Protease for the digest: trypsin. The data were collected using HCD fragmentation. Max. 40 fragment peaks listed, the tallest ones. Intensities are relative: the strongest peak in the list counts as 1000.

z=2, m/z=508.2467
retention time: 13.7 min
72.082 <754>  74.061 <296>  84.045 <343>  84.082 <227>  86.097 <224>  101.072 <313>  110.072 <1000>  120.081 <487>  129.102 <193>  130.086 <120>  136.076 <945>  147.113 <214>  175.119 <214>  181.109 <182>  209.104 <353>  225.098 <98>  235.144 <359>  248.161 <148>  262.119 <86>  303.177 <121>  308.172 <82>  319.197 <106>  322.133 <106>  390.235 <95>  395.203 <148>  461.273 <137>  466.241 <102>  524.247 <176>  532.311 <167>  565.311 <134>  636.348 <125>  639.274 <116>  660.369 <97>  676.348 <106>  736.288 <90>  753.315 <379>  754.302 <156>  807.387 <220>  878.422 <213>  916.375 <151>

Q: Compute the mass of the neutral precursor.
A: The value is 1014.479 Da, the product of (m/z − 1.00728) and 2.

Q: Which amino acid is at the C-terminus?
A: R (arginine).

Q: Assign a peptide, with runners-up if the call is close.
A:
- HAMLMEQR (99%)

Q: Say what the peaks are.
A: {"175.119": "y1", "303.177": "y2", "676.348": "y5", "807.387": "y6", "878.422": "y7", "209.104": "b2", "322.133": "b3-18", "181.109": "a2", "84.045": "immonium E-18", "86.097": "immonium L/I", "101.072": "immonium Q", "110.072": "immonium H"}
Likely also present: GIHTGVATQQAAAATK, charge 3, m/z 508.94; its peaks: y1 147.113, y2 248.161, b3 308.172, y3 319.197, y4 390.235, y5 461.273, b5 466.241, y6 532.311, b6 565.311, b7 636.348, y7 660.369